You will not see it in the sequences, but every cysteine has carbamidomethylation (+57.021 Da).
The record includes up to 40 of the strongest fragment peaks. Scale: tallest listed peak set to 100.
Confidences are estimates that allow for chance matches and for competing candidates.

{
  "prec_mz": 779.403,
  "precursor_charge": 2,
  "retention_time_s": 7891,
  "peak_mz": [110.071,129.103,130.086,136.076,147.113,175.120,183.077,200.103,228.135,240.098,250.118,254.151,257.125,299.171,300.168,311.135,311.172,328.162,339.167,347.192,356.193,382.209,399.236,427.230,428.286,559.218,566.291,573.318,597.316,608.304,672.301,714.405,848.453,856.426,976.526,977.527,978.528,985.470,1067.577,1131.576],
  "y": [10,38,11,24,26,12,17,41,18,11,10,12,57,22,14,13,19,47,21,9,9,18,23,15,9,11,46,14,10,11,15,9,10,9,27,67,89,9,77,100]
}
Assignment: AQGAVPADM(ox)GALLAEK (prob. 90%)
Elemental formula: C66H112N18O23S
Cleavages seen: 7 of 15
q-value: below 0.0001
Protein's organism: Danio rerio
Fragment matches:
- y1-H2O, 129.10
- y1-NH3, 130.09
- y1, 147.11
- b2-NH3, 183.08
- b2, 200.10
- internal-GAV, 228.14
- b3-NH3, 240.10
- b3, 257.13
- a4, 300.17
- b4-NH3, 311.14
- b4, 328.16
- y3, 347.19
- internal-QGAV, 356.19
- a5, 399.24
- b5, 427.23
- internal-PADM(ox)GA, 559.22
- y11(2+), 566.29
- y8, 848.45
- y11-CH4SO, 1067.58
- y11, 1131.58

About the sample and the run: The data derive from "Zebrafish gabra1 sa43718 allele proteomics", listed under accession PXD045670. Sample species: Danio rerio. Digest: trypsin. Instrument used: Q Exactive.